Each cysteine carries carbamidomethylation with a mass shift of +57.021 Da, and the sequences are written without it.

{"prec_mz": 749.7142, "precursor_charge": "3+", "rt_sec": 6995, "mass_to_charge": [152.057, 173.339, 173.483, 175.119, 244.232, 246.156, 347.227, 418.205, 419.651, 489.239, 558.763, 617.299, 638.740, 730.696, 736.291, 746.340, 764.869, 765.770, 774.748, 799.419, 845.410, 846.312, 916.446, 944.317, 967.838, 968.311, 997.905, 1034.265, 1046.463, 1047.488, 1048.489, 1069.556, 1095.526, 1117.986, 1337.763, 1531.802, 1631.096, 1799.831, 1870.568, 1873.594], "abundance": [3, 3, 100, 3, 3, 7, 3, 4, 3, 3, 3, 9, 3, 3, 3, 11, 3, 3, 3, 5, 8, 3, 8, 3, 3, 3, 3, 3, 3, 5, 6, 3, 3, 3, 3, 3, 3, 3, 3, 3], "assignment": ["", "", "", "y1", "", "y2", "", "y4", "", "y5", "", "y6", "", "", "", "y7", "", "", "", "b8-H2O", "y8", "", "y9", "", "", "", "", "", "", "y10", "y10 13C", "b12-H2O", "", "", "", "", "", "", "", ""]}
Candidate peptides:
- STLTDSLVAAAGIMAVEQAGDAR	good
PTMs: none | Molecular formula: C93H159N27O35S | Theoretical neutral mass: 2246.1213 Da | Mass error: -0.2 ppm | Explained intensity: 29% | Bond coverage: 9 of 22 | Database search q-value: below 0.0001 | Species: Chlamydomonas reinhardtii | Measured neutral mass: 2246.121 Da | Residues whose order the peaks leave open: S1-I13, G20-D21

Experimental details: The sample under study is from Chlamydomonas reinhardtii. Sample conditions: material: soluble secretome of mating gametes; extract: SDS-PAGE gel slice, tryptic digest. The enzyme used for digestion was trypsin. Fragment spectra were generated by HCD and measured on Orbitrap Fusion.